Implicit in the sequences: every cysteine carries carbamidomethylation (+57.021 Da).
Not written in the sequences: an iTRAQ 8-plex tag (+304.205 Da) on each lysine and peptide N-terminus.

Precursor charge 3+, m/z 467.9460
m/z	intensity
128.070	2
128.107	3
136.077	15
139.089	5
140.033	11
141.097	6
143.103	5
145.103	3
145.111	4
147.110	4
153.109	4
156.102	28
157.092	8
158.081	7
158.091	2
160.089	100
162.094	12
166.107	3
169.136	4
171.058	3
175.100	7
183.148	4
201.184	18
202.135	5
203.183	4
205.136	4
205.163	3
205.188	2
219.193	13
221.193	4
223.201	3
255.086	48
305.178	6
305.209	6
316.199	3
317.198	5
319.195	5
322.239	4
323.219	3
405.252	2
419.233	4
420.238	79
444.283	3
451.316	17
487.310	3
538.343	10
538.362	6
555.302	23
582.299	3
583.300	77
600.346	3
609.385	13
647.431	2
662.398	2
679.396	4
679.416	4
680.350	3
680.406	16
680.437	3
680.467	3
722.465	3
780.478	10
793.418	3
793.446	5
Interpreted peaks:
451.316: y1 +K
538.343: y2 +S
609.385: y3 +A
722.465: y4 +L
420.238: b1 +D
583.300: b2 +Y
680.350: b3 +P
793.446: b4 +L
555.302: a2
136.077: immonium Y
305.209: tag ion
Matches:
  DYPLASK 99%
Formula: C50[13C]14H104N14[15N]2O18
Theoretical neutral mass: 1400.8125 Da
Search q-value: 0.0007

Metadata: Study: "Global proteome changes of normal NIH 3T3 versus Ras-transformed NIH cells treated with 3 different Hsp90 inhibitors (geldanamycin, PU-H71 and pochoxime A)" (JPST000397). Species: Mus musculus. Sample conditions: material: cultured fibroblast cells; time: 24 h treatment; medium: DMEM with 10% fetal bovine serum; mixed in run: normal NIH-3T3 and Ras-transformed NIH-3T3 cells treated with vehicle (DMSO), geldanamycin, PU-H71 or pochoxime A. Digested with trypsin. What were the spectra measured on? TripleTOF 5600.